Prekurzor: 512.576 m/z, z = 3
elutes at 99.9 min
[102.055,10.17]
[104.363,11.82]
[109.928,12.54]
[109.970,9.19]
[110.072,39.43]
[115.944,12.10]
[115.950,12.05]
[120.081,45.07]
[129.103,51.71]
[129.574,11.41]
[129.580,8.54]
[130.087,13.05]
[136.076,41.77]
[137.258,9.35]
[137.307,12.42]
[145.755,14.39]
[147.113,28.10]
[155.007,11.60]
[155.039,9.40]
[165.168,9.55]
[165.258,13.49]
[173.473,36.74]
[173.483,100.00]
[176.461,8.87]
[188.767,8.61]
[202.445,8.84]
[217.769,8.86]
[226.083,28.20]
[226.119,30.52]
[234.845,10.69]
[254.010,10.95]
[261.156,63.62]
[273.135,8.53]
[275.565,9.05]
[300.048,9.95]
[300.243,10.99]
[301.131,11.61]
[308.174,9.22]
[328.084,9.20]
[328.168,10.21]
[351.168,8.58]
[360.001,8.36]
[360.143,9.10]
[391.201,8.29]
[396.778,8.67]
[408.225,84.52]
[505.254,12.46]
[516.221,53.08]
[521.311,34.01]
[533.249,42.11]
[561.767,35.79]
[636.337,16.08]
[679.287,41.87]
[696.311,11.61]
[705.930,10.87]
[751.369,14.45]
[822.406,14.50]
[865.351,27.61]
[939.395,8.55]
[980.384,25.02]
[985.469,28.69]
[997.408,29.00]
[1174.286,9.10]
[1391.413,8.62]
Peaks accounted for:
  147.113 y1
  261.156 y2
  408.225 y3
  521.311 y4
  636.337 y5
  751.369 y6
  822.406 y7
  985.469 y8
  561.767 y9^2+
  129.103 y1-H2O
  130.087 y1-NH3
  391.201 y3-NH3
  226.083 b2-H2O
  533.249 b5-H2O
  696.311 b6-H2O
  997.408 b9-H2O
  102.055 a1
  273.135 internal-HY-CO
  301.131 internal-HY
  308.174 internal-GLH
  110.072 imm(H)
  120.081 imm(F)
  136.076 imm(Y)
Top candidate: ENGLHYADDLFNK
ID confidence: firm
PTMs: none; Molecular formula: C68H98N18O23; Intensity explained: 50%; Backbone bonds with an ion: 9 of 12; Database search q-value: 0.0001; From protein: Uncharacterized protein (DVU_0133, Q72FT0); Taxon: Nitratidesulfovibrio vulgaris; Neutral mass: 1534.706 Da

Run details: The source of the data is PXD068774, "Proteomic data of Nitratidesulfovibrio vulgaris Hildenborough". Organism: Nitratidesulfovibrio vulgaris str. Hildenborough. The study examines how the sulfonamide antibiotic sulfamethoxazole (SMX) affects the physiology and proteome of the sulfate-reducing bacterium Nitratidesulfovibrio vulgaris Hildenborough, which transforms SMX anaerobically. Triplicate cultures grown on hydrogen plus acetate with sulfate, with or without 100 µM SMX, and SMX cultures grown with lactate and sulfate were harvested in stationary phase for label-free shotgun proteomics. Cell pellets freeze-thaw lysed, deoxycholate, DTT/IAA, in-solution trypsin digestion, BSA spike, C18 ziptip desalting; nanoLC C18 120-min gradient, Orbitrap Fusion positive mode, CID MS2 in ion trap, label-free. The sample: strain: Hildenborough DSM 644; material: whole cell pellet; treatment: no sulfamethoxazole; dose: 0 µM; medium: hydrogen, acetate, sulfate; time: day 31, late stationary phase; extract: tryptic digest of crude extract. Digestion was done with trypsin. Measured on Orbitrap Fusion (HCD).